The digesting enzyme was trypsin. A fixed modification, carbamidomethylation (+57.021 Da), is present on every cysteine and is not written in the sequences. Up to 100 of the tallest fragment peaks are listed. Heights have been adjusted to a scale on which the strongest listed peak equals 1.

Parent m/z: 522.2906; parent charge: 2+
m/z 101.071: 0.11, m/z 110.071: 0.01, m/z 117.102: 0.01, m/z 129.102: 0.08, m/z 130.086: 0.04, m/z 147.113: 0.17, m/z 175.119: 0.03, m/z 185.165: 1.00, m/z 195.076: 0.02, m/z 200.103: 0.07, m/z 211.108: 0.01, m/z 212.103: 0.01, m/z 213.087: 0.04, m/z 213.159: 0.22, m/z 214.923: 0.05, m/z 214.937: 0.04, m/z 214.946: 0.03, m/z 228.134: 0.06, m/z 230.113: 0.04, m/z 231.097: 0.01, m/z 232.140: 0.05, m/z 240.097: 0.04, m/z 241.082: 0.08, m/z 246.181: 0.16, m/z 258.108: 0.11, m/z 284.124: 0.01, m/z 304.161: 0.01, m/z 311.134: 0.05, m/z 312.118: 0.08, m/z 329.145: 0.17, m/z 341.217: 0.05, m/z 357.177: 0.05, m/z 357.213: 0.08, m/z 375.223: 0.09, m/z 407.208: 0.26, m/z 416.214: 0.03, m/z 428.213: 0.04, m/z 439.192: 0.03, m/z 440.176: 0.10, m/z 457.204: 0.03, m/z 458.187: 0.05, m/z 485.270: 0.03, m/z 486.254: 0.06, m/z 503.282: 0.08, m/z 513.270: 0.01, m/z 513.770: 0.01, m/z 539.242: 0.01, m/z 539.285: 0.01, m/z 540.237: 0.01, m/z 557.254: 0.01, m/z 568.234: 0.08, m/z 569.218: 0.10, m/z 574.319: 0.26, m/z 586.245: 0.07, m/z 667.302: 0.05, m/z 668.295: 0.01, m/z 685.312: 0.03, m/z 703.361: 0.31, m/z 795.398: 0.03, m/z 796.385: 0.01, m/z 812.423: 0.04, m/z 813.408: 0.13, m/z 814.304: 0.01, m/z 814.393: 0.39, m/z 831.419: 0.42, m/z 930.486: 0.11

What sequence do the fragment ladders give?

The neutral mass is 1042.567 Da for the 2+ precursor at m/z 522.2906.

y ions read from the C-terminal end; the starting point is water plus a proton (19.018):
y1 147.113: +128.095 = K
y2 246.181: +99.068 = V
y3 375.223: +129.042 = E
y4 503.282: +128.059 = Q
y5 574.319: +71.037 = A
y6 703.361: +129.042 = E
y7 831.419: +128.058 = Q
y8 930.486: +99.067 = V
Between the last y ion and the whole peptide (MH+): 113.09 = L/I

Series: b; read from: N-terminus; start: a proton (1.007):
b2 213.159: +212.152 = a gap (could be L/I + V, in either order)
b3 341.217: +128.058 = Q

The peptide that matches is LVQEAQEVK, with a calculated mass of 1042.566 Da. The ladders do not distinguish L from I.

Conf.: very high, 99%
Fragment annotation: a2 (185.165); y7 (831.419); y7-NH3 (814.393); y6 (703.361); y5 (574.319); y7-H2O^2 (407.208); b2 (213.159); internal QEA (329.145); y1 (147.113); y2 (246.181); y7-H2O (813.408); internal QE (258.108); y8 (930.486); Imm-Q (101.071); y3 (375.223); y3-H2O (357.213); y1-H2O (129.102); y4 (503.282); internal AQ (200.103); internal VQ (228.134); y4-NH3 (486.254); internal QEA-H2O (311.134); internal EAQE (458.187); internal VQE (357.177); b3 (341.217); y1-NH3 (130.086); internal QE-CO (230.113); internal QE-H2O (240.097); internal VQEA (428.213); y4-H2O (485.270); internal QEAQ (457.204); y7^2 (416.214)